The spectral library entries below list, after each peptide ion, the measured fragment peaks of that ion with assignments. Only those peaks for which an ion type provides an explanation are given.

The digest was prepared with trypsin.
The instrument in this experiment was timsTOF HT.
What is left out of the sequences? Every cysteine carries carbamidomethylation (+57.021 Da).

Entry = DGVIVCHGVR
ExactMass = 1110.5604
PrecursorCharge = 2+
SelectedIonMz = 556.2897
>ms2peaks
> 244.132 244 <a(3)>
> 272.125 1337 <b(3)>
> 314.651 110 <y(5)++>
> 331.208 701 <y(3)>
> 355.116 168 <int. CHG>
> 357.214 101 <a(4)>
> 364.184 360 <y(6)++>
> 385.208 1255 <b(4)>
> 451.242 142 <y(4)-NH3>
> 468.269 1298 <y(4)>
> 484.278 424 <b(5)>
> 547.285 436 <p-H2O++>
> 547.775 249 <p-NH3++>
> 611.275 392 <y(5)-NH3>
> 616.314 141 <a(6)>
> 628.301 6182 <y(5)>
> 644.307 130 <b(6)>
> 710.346 288 <y(6)-NH3>
> 727.369 8647 <y(6)>
> 823.425 156 <y(7)-NH3>
> 840.452 7715 <y(7)>
> 937.451 190 <b(9)>
> 939.516 162 <y(8)>
> 996.543 1130 <y(9)>
> 1111.572 10000 <p>
END
Confidence in the match: 99%

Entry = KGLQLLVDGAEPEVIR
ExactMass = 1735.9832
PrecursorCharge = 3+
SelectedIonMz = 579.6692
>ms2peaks
> 307.183 371 <y(5)++>
> 387.273 1033 <y(3)>
> 453.780 394 <b(9)-H2O++>
> 516.312 877 <y(4)>
> 540.353 2112 <b(5)>
> 613.367 10000 <y(5)>
> 653.429 1202 <b(6)>
> 724.399 821 <y(6)-H2O>
> 742.411 1725 <y(6)>
> 752.505 1569 <b(7)>
> 867.531 602 <b(8)>
> 870.467 675 <y(8)>
> 924.554 1602 <b(9)>
> 995.593 1354 <b(10)>
END
Confidence in the match: 99%

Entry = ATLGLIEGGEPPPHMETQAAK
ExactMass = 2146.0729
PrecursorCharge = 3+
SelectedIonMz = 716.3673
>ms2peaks
> 325.184 399 <b(4)-H2O>
> 343.201 302 <b(4)>
> 428.288 621 <a(5)>
> 438.271 1342 <b(5)-H2O>
> 456.280 1796 <b(5)>
> 551.355 1127 <b(6)-H2O>
> 555.280 482 <y(10)++>
> 569.367 597 <b(6)>
> 647.346 345 <y(6)>
> 698.417 562 <b(7)>
> 710.696 757 <p-NH3+++>
> 941.500 653 <b(10)>
> 988.011 479 <y(19)++>
> 1012.488 289 <y(9)>
> 1206.594 5601 <y(11)>
> 1392.654 947 <y(13)>
> 1449.684 3391 <y(14)>
> 1560.713 833 <y(15)-H2O>
> 1578.723 7002 <y(15)>
> 1691.816 10000 <y(16)>
> 1804.910 1365 <y(17)>
> 1861.917 4678 <y(18)>
> 1974.999 3457 <y(19)>
> 2147.091 8374 <p>
END
Confidence in the match: 99%

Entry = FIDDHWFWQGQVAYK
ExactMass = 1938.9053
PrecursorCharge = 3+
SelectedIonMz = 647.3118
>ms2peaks
> 397.211 693 <y(7)++>
> 407.680 1304 <b(6)++>
> 554.201 968 <int. DDHW>
> 600.277 823 <a(5)>
> 628.270 930 <b(5)>
> 665.356 5654 <y(6)>
> 793.421 5137 <y(7)>
> 814.357 2842 <b(6)>
> 840.383 7666 <y(13)++>
> 933.430 2355 <a(7)>
> 961.424 3125 <b(7)>
> 979.500 3140 <y(8)>
> 1247.561 1532 <a(9)>
> 1275.563 2651 <b(9)>
> 1449.721 1304 <y(11)>
> 1662.735 1807 <y(13)-NH3>
> 1679.772 8672 <y(13)>
> 1792.847 4688 <y(14)>
> 1939.923 10000 <p>
END
Confidence in the match: 99%

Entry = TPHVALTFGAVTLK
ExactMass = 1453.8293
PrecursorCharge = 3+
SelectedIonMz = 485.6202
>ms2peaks
> 329.182 868 <int. GAVT>
> 336.170 897 <b(3)>
> 361.242 934 <y(3)>
> 368.221 851 <y(7)++>
> 405.224 1088 <int. PHVA>
> 460.314 1774 <y(4)>
> 506.273 3164 <b(5)>
> 531.351 2275 <y(5)>
> 588.374 10000 <y(6)>
> 601.345 532 <b(6)-H2O>
> 619.360 3347 <b(6)>
> 702.395 1774 <b(7)-H2O>
> 720.402 2725 <b(7)>
> 735.443 4756 <y(7)>
> 836.488 1392 <y(8)>
> 924.495 573 <b(9)>
END
Confidence in the match: 99%

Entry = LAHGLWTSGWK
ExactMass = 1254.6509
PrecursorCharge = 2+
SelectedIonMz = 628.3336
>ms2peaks
> 322.188 504 <b(3)>
> 333.192 115 <y(2)>
> 477.243 280 <y(4)>
> 492.292 258 <b(5)>
> 619.334 421 <p-H2O++>
> 678.373 208 <b(6)>
> 764.369 527 <y(6)>
> 779.431 114 <b(7)>
> 877.453 315 <y(7)>
> 905.465 181 <b(9)-H2O>
> 923.468 207 <b(9)>
> 934.480 1290 <y(8)>
> 1071.542 4829 <y(9)>
> 1142.580 1215 <y(10)>
> 1255.662 10000 <p>
END
Confidence in the match: 99%